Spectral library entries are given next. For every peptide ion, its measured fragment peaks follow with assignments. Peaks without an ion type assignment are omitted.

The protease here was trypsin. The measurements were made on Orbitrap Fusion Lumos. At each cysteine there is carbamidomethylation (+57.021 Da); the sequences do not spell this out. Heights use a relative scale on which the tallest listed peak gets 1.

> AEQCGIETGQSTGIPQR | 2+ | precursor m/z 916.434
173.091(0.07) "a2"
175.119(0.14) "y1"
201.086(0.10) "b2"
218.059(0.05) "int(CG)"
226.118(0.06) "int(PQ)"
240.098(0.03) "int(EQ-H2O)"
258.108(0.06) "int(EQ)"
286.151(0.02) "y2-NH3"
289.096(0.07) "int(QC)"
311.133(0.02) "b3-H2O"
329.146(0.09) "b3"
331.143(0.08) "int(CGI)"
346.118(0.05) "int(QCG)"
382.219(0.04) "y3-H2O"
383.204(0.21) "y3-NH3"
400.128(0.05) "int(EQC-H2O)"
400.230(0.92) "y3"
418.138(0.02) "int(EQC)"
460.188(0.02) "int(CGIE)"
489.170(0.02) "b4"
513.311(0.04) "y4"
546.200(0.06) "b5"
570.336(0.13) "y5"
631.286(0.03) "a6"
659.278(0.04) "b6"
671.382(0.09) "y6"
758.415(0.26) "y7"
788.332(0.02) "b7"
807.389(0.07) "y15-H2O++"
869.445(0.03) "y8-NH3"
886.472(0.08) "y8"
943.498(0.49) "y9"
1026.534(0.04) "y10-H2O"
1044.542(0.66) "y10"
1155.572(0.19) "y11-H2O"
1173.581(1.00) "y11"
1268.644(0.02) "y12-H2O"
1286.670(0.19) "y12"
1325.683(0.04) "y13-H2O"
1343.693(0.58) "y13"
1485.723(0.06) "y14-H2O"
1503.725(0.32) "y14"
1614.757(0.03) "y15-NH3"
Assignment confidence: 0.99

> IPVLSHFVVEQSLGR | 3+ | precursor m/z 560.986
169.133(0.23) "int(PV-CO)"
173.128(0.08) "int(LS-CO)"
175.119(0.19) "y1"
183.149(0.06) "a2"
197.128(0.18) "int(PV)"
201.123(0.07) "int(LS)"
211.144(0.07) "b2"
225.098(0.07) "int(SH)"
232.140(0.08) "y2"
285.135(0.06) "int(HF)"
310.211(0.08) "b3"
338.184(0.06) "int(LSH)"
345.223(0.05) "y3"
432.257(0.24) "y4"
485.250(0.08) "int(LSHF)"
534.302(0.43) "int(PVLSH)"
543.285(0.13) "y5-NH3"
629.377(0.08) "b6-H2O"
647.388(0.12) "b6"
671.344(0.08) "y6-H2O"
681.371(0.68) "int(PVLSHF)"
689.357(0.66) "y6"
788.427(1.00) "y7"
794.452(0.14) "b7"
887.494(0.74) "y8"
1034.562(0.77) "y9"
1171.620(0.51) "y10"
1258.650(0.39) "y11"
1371.735(0.39) "y12"
1470.811(0.43) "y13"
1567.864(0.61) "y14"
Assignment confidence: 0.99

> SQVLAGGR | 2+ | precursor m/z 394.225
101.071(0.02) "Q immonium"
112.087(0.03) "R-NH3 immonium"
157.134(0.05) "int(LA-CO)"
158.092(0.10) "y1-NH3"
175.119(0.17) "y1"
185.129(0.03) "int(LA)"
185.165(0.06) "int(VL-CO)"
188.103(0.04) "a2"
198.087(0.04) "b2-H2O"
199.071(0.12) "b2-NH3"
200.140(0.03) "int(QV-CO)"
213.160(0.06) "int(VL)"
215.114(0.05) "y2-NH3"
216.098(0.80) "b2"
228.134(0.01) "int(QV)"
232.141(0.02) "y2"
272.135(0.15) "y3-NH3"
284.197(0.01) "int(VLA)"
289.162(0.15) "y3"
298.140(0.04) "b3-NH3"
315.167(0.11) "b3"
343.173(0.14) "y4-NH3"
360.199(0.50) "y4"
456.257(0.07) "y5-NH3"
473.283(0.86) "y5"
555.324(0.03) "y6-NH3"
572.351(1.00) "y6"
683.383(0.19) "y7-NH3"
Assignment confidence: 0.99

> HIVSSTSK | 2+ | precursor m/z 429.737
110.071(0.79) "H immonium"
129.102(0.65) "y1-H2O"
130.086(0.31) "y1-NH3"
147.112(0.64) "y1"
216.134(0.09) "y2-H2O"
223.155(1.00) "a2"
234.145(0.29) "y2"
251.150(0.49) "b2"
332.207(0.20) "b3-H2O"
335.192(0.12) "y3"
350.218(0.12) "b3"
419.238(0.06) "b4-H2O"
422.224(0.15) "y4"
506.269(0.07) "b5-H2O"
509.256(0.27) "y5"
607.321(0.08) "b6-H2O"
608.324(0.75) "y6"
721.408(0.34) "y7"
Assignment confidence: 0.99

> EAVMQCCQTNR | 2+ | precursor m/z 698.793
133.043(0.03) "C(cam) immonium"
173.091(0.12) "a2"
175.119(0.36) "y1"
183.076(0.10) "b2-H2O"
201.087(0.39) "b2"
230.115(0.05) "int(QT)"
260.106(0.07) "int(MQ)"
282.144(0.07) "b3-H2O"
289.163(0.07) "y2"
300.156(0.14) "b3"
390.210(0.09) "y3"
449.125(0.07) "int(QCC)"
501.240(0.04) "y4-NH3"
518.269(0.06) "y4"
661.265(0.04) "y5-NH3"
678.299(0.20) "y5"
821.300(0.10) "y6-NH3"
838.326(0.75) "y6"
949.359(0.28) "y7-NH3"
966.384(0.70) "y7"
1097.421(1.00) "y8"
1196.485(0.12) "y9"
Assignment confidence: 0.99